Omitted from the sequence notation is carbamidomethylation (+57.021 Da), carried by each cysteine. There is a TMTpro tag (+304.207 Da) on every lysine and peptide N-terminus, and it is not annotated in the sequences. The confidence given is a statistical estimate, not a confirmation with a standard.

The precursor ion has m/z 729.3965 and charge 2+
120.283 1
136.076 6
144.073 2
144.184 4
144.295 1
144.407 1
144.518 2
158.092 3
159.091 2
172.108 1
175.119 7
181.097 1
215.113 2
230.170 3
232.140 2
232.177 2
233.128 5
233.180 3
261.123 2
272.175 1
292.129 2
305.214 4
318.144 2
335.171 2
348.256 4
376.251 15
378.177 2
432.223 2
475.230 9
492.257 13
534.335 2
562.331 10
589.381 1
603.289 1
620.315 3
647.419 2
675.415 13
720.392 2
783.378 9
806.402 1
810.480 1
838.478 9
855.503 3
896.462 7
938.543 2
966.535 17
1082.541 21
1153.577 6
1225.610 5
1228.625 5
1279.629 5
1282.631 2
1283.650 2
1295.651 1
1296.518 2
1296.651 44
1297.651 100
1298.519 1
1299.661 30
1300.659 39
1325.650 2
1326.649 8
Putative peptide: AWIYQPYGR
Reliability: very high
Modified residues: only the fixed ones
Formula: C64[13C]7H101N15[15N]2O16
Theoretical neutral mass: 1456.7788 Da
Explained intensity: 36%
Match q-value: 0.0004
Identified fragments: 1082.541 -> y8+, 966.535 -> b5+, 376.251 -> b1+, 675.415 -> b3+, 492.257 -> y4+, 562.331 -> b2+, 838.478 -> b4+, 783.378 -> y6+, 475.230 -> y4-NH3+, 896.462 -> y7+, 175.119 -> y1+, 136.076 -> immonium Y, 348.256 -> a1+, 305.214 -> whole tag, 620.315 -> y5+, 158.092 -> y1-NH3+, 232.140 -> y2+, 318.144 -> internal PYG, 378.177 -> y3-NH3+, 159.091 -> immonium W, 647.419 -> a3+, 215.113 -> y2-NH3+, 534.335 -> a2+, 720.392 -> precursor-H2O++, 938.543 -> a5+, 603.289 -> y5-NH3+, 810.480 -> a4+

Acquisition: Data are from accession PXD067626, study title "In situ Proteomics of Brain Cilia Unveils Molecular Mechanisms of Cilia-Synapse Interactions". Taxon: Mus musculus. Recorded for this sample: extract: streptavidin-enriched biotinylated proteins; fraction: fraction 10. The sample was digested using trypsin. Fragmentation mode: HCD.